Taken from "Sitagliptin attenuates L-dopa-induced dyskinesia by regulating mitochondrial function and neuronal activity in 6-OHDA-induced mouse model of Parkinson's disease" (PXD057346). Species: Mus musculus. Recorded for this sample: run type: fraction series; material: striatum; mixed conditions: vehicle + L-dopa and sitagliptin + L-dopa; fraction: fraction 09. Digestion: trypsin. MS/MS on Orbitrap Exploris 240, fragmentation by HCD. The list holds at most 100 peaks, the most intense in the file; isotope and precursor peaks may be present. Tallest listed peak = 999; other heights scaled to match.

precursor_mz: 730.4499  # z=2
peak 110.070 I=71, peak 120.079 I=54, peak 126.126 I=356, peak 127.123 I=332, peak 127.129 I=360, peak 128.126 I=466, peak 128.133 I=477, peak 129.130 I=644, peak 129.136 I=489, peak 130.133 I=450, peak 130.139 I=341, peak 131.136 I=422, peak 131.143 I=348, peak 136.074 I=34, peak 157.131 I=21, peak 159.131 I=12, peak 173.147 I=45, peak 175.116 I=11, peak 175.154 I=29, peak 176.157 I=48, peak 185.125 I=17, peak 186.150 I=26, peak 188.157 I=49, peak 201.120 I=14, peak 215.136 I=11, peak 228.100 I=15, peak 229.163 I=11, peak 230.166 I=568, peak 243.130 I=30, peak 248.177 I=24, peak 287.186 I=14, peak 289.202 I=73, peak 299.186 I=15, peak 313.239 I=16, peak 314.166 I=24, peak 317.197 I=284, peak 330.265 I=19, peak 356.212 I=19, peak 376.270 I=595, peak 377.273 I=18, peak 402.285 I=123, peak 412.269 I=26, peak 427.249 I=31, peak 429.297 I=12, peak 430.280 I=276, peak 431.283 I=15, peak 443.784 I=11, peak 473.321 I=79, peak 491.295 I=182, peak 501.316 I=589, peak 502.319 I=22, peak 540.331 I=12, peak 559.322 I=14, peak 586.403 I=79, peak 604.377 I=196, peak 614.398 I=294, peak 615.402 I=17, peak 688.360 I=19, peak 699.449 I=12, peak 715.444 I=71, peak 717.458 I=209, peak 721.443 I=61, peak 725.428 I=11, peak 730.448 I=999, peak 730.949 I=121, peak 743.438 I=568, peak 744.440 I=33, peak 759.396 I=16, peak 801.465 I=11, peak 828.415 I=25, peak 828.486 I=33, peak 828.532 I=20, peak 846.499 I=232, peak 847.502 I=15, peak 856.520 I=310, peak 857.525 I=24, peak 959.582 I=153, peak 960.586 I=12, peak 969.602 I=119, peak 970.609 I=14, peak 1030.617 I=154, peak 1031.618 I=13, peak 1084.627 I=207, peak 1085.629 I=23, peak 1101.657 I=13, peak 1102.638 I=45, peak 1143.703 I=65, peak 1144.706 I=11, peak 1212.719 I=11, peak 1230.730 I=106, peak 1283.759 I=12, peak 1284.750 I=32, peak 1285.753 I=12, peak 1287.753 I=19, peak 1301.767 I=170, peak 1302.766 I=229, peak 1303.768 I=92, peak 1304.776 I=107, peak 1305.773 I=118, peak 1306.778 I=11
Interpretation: (+229.16)-SLAIELLDK(+229.16) [0.99]
Mods: a TMT 6/10/11-plex tag on the N-terminus and a TMT 6/10/11-plex tag on K9 | Calculated monoisotopic mass: 1458.9063 Da | Bonds covered: 8 of 8 | Protein match: Mitogen-activated protein kinase kinase kinase kinase 3 (Map4k3, Q99JP0) | Position in protein: 280-288 | Taxon: Mus musculus | Residues the ladder does not order: none
Fragment annotation: 376.27 -> y1, 491.30 -> y2, 604.38 -> y3, 717.46 -> y4, 846.50 -> y5, 959.58 -> y6, 1030.62 -> y7, 1143.70 -> y8, 317.20 -> b1, 430.28 -> b2, 501.32 -> b3, 614.40 -> b4, 743.44 -> b5, 856.52 -> b6, 969.60 -> b7, 1084.63 -> b8, 699.45 -> y4-H2O, 828.49 -> y5-H2O, 412.27 -> b2-H2O, 725.43 -> b5-H2O, 289.20 -> a1, 402.29 -> a2, 473.32 -> a3, 586.40 -> a4, 715.44 -> a5, 828.53 -> a6, 721.44 -> parent-H2O²⁺, 730.45 -> parent²⁺, 157.13 -> internal-LA-CO, 185.13 -> internal-LA, 215.14 -> internal-IE-CO, 243.13 -> internal-IE, 314.17 -> internal-AIE, 356.21 -> internal-IEL, 427.25 -> internal-LAIE, 230.17 -> whole tag, 126.13 -> reporter ion, 127.12 -> reporter ion, 127.13 -> reporter ion, 128.13 -> reporter ion, 128.13 -> reporter ion, 129.13 -> reporter ion, 129.14 -> reporter ion, 130.13 -> reporter ion, 130.14 -> reporter ion, 131.14 -> reporter ion, 131.14 -> reporter ion, 377.27 -> y1+i, 431.28 -> b2+i, 502.32 -> b3+i, 615.40 -> b4+i, 730.95 -> parent²⁺+i, 744.44 -> b5+i, 847.50 -> y5+i, 857.53 -> b6+i, 960.59 -> y6+i, 970.61 -> b7+i, 1031.62 -> y7+i, 1085.63 -> b8+i, 1144.71 -> y8+i